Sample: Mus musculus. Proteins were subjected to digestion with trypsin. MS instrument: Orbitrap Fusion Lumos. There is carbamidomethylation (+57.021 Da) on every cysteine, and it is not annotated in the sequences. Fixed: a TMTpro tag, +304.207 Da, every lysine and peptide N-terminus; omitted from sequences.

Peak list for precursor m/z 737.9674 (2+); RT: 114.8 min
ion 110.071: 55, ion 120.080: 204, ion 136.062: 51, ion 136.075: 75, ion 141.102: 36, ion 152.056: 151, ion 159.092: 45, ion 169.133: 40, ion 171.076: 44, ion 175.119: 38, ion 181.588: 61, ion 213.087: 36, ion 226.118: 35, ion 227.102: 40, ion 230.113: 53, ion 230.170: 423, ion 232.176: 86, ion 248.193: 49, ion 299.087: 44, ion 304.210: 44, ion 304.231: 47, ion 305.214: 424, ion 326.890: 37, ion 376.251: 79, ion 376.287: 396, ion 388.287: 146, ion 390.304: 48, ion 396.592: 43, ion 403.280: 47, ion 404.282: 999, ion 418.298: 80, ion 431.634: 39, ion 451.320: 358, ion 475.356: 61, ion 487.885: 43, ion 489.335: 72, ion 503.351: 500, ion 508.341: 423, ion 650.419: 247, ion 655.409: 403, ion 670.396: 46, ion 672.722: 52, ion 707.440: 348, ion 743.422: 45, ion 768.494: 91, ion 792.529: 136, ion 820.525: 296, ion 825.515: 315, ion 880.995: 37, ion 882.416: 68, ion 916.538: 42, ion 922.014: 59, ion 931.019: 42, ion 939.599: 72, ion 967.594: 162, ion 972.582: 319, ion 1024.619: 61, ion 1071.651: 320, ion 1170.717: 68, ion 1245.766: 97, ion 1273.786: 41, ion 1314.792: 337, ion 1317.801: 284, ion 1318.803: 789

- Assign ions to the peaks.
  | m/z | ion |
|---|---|
| 451.320 | y1 |
| 508.341 | y2 |
| 655.409 | y3 |
| 768.494 | y4 |
| 825.515 | y5 |
| 972.582 | y6 |
| 1071.651 | y7 |
| 404.282 | b1 |
| 503.351 | b2 |
| 650.419 | b3 |
| 707.440 | b4 |
| 820.525 | b5 |
| 967.594 | b6 |
| 1024.619 | b7 |
| 376.287 | a1 |
| 475.356 | a2 |
| 792.529 | a5 |
| 939.599 | a6 |
| 120.080 | Imm-F |
| 305.214 | cleaved tag |

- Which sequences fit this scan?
  VVFGLFGK
How sure: 99%